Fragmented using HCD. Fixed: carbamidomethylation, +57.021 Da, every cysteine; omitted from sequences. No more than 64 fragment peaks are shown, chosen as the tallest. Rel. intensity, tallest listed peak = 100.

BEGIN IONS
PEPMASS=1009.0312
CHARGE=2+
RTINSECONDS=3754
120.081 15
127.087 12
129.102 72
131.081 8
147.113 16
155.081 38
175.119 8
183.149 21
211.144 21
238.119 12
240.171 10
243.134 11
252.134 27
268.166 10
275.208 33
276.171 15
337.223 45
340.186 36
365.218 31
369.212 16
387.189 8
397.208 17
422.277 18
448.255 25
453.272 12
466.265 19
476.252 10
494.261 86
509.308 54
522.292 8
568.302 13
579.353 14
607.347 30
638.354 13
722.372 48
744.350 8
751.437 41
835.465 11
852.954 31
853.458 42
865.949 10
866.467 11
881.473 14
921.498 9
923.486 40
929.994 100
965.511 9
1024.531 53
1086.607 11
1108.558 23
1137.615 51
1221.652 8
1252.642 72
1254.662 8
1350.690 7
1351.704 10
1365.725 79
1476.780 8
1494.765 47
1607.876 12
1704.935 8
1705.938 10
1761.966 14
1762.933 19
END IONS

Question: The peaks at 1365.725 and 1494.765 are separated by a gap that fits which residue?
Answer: Gap: 129.040 | Match: glutamate (E) | Residue mass: 129.043

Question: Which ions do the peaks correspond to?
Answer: y1 +K at 147.113, y2 +K at 275.208, y3 +F at 422.277, y4 +S at 509.308, y5 +E at 638.354, y6 +L at 751.437, y7 +D at 866.467, y8 +G at 923.486, y9 +T at 1024.531, y10 +L at 1137.615, y11 +D at 1252.642, y12 +L at 1365.725, y13 +E at 1494.765, y15^2 +PL at 852.954, y16^2 +G at 881.473, y17^2 +P at 929.994, y18^2 +A at 965.511, y1-H2O at 129.102, b3-H2O at 238.119, a2 at 131.081, internal PG-CO at 127.087, internal PG at 155.081, internal PL-CO at 183.149, internal PL at 211.144, internal LE at 243.134, internal PGP at 252.134, internal GPL at 268.166, internal FK at 276.171, internal PLE at 340.186, internal PGPL at 365.218, internal DLTG at 387.189, internal GPLE at 397.208, internal PLEL at 453.272, internal PGPLE at 494.261, internal PLELD at 568.302, internal PGPLEL at 607.347, Imm-F at 120.081, y15^2 iso1 at 853.458

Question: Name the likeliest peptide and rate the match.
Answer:
- SAPGPLELDLTGDLESFKK	99%

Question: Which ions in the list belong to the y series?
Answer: y1, y2, y3, y4, y5, y6, y7, y8, y9, y10, y11, y12, y13, y15, y16, y17 and y18.

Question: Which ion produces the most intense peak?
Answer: What appears at m/z 929.994 is y17^2, namely the last 17 residues (PGPLELDLTGDLESFKK), charge 2+.

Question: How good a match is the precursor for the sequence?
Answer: A theoretical m/z of 1009.0280 puts the error at +3.1 ppm.